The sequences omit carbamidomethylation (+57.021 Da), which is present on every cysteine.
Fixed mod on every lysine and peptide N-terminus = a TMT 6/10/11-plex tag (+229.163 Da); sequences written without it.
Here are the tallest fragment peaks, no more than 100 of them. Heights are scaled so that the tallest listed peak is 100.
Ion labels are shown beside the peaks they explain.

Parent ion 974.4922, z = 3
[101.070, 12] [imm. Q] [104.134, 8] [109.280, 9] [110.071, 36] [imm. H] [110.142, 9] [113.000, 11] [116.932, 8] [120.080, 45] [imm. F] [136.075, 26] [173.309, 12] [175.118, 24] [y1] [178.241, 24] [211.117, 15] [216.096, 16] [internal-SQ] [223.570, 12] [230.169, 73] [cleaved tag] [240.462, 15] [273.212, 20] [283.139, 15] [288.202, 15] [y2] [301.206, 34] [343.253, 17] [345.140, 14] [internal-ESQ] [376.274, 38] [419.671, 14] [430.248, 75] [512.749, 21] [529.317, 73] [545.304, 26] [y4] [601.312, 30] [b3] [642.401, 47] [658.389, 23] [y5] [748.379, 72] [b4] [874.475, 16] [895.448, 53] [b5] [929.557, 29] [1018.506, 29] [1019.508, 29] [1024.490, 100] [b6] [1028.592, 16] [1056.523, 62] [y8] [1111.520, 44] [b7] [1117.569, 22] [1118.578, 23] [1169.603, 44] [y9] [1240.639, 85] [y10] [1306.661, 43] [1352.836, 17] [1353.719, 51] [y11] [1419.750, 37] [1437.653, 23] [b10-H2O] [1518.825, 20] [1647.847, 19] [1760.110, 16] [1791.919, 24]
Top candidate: EQNFFESQESLIALCTHLQELR (secure)
PTMs: only the fixed ones; Error: -1.5 ppm; Intensity explained: 50%; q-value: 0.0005; From protein: Sugar phosphate phosphatase (ARMT1, A0ABI7Y3S6); Protein positions: 146-167; Protein's organism: Felis catus

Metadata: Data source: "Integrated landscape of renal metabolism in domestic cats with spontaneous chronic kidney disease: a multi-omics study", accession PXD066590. The biological material was derived from Felis catus. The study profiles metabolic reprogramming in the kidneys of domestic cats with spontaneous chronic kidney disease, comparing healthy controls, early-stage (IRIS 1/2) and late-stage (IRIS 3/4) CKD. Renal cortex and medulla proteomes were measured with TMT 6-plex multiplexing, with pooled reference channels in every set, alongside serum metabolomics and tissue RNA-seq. The peptides result from digestion with trypsin. Measured on Orbitrap Fusion Lumos.